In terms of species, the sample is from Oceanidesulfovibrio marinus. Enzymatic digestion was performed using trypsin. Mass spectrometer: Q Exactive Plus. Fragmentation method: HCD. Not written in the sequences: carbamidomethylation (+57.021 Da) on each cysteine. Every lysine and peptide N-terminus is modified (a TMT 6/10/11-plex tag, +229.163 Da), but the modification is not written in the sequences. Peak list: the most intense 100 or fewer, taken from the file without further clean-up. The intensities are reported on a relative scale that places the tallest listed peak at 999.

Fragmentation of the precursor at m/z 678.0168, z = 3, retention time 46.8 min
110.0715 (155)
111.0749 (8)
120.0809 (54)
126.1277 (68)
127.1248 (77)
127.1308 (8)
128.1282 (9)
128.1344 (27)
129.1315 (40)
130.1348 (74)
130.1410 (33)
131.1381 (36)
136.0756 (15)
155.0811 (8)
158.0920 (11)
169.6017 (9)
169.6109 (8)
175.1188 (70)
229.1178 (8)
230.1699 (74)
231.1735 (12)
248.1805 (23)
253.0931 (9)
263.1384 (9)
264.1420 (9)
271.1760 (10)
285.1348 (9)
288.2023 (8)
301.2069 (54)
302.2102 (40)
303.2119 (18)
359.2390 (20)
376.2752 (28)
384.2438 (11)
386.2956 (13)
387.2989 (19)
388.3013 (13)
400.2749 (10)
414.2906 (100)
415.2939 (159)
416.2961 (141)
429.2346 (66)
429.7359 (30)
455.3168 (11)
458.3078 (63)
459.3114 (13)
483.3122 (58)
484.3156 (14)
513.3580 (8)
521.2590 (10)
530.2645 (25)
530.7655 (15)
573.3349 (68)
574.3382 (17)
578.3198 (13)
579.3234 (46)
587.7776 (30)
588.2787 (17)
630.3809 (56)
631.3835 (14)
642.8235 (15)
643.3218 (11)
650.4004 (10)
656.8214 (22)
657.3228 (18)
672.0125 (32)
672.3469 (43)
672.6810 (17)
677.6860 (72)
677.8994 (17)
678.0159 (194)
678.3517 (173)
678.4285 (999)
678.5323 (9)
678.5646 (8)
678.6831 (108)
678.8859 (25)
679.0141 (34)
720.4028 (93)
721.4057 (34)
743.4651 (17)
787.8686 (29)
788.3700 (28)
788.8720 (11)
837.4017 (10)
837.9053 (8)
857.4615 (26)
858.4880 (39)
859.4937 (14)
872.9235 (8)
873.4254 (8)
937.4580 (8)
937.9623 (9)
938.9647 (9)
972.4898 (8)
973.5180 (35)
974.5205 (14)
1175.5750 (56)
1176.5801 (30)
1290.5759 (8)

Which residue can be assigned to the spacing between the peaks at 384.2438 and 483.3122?
The separation is 99.0684, consistent with valine (V) at residue mass 99.0684.

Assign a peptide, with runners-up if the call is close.
1. PGVFLDDSDHFDVALR (0.99)

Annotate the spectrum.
{"175.12": "y1", "288.20": "y2", "359.24": "y3", "458.31": "y4", "573.33": "y5", "720.40": "y6", "857.46": "y7", "429.23": "y7^2", "972.49": "y8", "530.26": "y9^2", "587.78": "y10^2", "384.24": "b2", "483.31": "b3", "630.38": "b4", "743.47": "b5", "858.49": "b6", "973.52": "b7", "1175.58": "b9", "656.82": "b10^2", "787.87": "b12^2", "837.40": "b13^2", "872.92": "b14^2", "158.09": "y1-NH3", "271.18": "y2-NH3", "521.26": "y9-H2O^2", "455.32": "a3", "672.01": "prec-H2O^3", "678.02": "prec^3", "229.12": "int(LD)", "253.09": "int(DH)", "285.13": "int(HF)", "110.07": "imm. H", "120.08": "imm. F", "230.17": "tag ion", "126.13": "reporter ion", "127.12": "reporter ion", "127.13": "reporter ion", "128.13": "reporter ion", "128.13": "reporter ion", "129.13": "reporter ion", "130.13": "reporter ion", "130.14": "reporter ion", "131.14": "reporter ion", "111.07": "imm. H 13C", "231.17": "tag ion 13C", "429.74": "y7^2 13C", "459.31": "y4 13C", "484.32": "b3 13C", "530.77": "y9^2 13C", "574.34": "y5 13C", "588.28": "y10^2 13C", "631.38": "b4 13C", "657.32": "b10^2 13C", "672.35": "prec-H2O^3 13C", "672.68": "prec-H2O^3 13C2", "678.35": "prec^3 13C", "721.41": "y6 13C", "788.37": "b12^2 13C", "788.87": "b12^2 13C2", "837.91": "b13^2 13C", "859.49": "b6 13C", "873.43": "b14^2 13C", "974.52": "b7 13C", "1176.58": "b9 13C"}